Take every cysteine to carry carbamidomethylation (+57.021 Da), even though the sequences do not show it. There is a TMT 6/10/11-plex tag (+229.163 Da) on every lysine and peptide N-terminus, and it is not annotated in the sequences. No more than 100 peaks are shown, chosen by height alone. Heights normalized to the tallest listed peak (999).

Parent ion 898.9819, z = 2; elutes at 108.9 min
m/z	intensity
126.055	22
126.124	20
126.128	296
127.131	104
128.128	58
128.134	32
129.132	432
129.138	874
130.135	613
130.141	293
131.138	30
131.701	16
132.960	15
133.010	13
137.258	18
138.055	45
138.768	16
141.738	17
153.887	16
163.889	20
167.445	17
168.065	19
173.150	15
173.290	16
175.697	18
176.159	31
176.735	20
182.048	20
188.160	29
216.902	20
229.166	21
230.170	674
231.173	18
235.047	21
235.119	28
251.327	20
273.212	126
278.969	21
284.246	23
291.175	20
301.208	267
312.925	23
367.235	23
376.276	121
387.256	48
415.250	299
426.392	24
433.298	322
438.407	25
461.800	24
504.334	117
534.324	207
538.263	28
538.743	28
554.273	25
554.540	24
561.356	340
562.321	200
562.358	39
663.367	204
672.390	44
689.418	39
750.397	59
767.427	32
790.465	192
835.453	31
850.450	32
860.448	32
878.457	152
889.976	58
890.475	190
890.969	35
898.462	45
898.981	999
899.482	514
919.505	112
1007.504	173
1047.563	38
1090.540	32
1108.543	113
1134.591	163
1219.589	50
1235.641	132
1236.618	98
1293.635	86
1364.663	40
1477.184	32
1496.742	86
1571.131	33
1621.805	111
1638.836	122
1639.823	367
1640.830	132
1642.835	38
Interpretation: ANFTSQETQGAGK, near certain, 99%
Mods: only the fixed ones; Chemical formula: C71[13C]8H127N19[15N]2O26; Calculated mass: 1795.9470 Da; Precursor error: +1.2 ppm; Protein's organism: Homo sapiens; Measured neutral mass: 1795.949 Da
Peak assignments: 126.124: tag reporter, 126.128: tag reporter, 127.131: tag reporter, 128.128: tag reporter, 128.134: tag reporter, 129.132: tag reporter, 129.138: tag reporter, 130.135: tag reporter, 130.141: tag reporter, 131.138: tag reporter, 230.170: tag ion, 231.173: tag ion isotope, 273.212: a(1), 301.208: b(1), 376.276: y(1), 387.256: a(2), 415.250: b(2), 433.298: y(2), 504.334: y(3), 534.324: a(3), 561.356: y(4), 562.321: b(3), 562.358: y(4) isotope, 663.367: b(4), 672.390: y(5)-NH3, 689.418: y(5), 750.397: b(5), 790.465: y(6), 860.448: b(6)-H2O, 878.457: b(6), 889.976: precursor-H2O++, 890.475: precursor-NH3++, 890.969: precursor-NH3++ isotope, 898.981: precursor++, 899.482: precursor++ isotope, 919.505: y(7), 1007.504: b(7), 1047.563: y(8), 1090.540: b(8)-H2O, 1108.543: b(8), 1134.591: y(9), 1219.589: b(9)-NH3, 1235.641: y(10), 1236.618: b(9), 1293.635: b(10), 1364.663: b(11), 1496.742: y(12)

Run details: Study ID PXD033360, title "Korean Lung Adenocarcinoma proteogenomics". The sample is from Homo sapiens. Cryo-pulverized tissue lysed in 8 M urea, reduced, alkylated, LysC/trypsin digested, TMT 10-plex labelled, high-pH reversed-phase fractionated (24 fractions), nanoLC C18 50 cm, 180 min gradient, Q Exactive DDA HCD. Recorded for this sample: material: lung tissue; clinical group: never-smoker lung adenocarcinoma without EGFR or ALK alteration; extract: tryptic peptides, high-pH reversed-phase fraction, global proteome; fraction: 17. Proteins were cut into peptides with trypsin. Recorded with HCD fragmentation (instrument: Q Exactive).